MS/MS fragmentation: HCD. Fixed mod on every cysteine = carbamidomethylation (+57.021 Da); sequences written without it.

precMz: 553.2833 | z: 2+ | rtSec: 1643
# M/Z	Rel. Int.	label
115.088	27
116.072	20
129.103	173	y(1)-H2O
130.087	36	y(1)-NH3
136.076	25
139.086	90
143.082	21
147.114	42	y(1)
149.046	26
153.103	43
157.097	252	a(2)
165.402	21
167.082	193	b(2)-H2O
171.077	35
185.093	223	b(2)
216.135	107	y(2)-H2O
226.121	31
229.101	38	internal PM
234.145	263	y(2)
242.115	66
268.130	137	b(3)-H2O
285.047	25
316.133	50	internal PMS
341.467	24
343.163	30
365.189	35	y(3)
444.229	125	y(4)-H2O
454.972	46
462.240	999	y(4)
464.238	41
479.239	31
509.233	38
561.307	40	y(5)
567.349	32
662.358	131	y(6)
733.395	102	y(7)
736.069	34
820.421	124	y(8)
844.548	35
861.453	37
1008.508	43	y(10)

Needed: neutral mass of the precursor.
That works out to 1104.552 Da: (m/z − 1.00728) × 2.

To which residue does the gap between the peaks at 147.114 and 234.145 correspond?
gap=87.031; residue=serine (S); residue mass=87.032

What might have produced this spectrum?
* PSTSATVPMSK (0.99)

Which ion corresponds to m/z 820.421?
It is y(8) at m/z 820.421: the last 8 residues (SATVPMSK), charge 1+.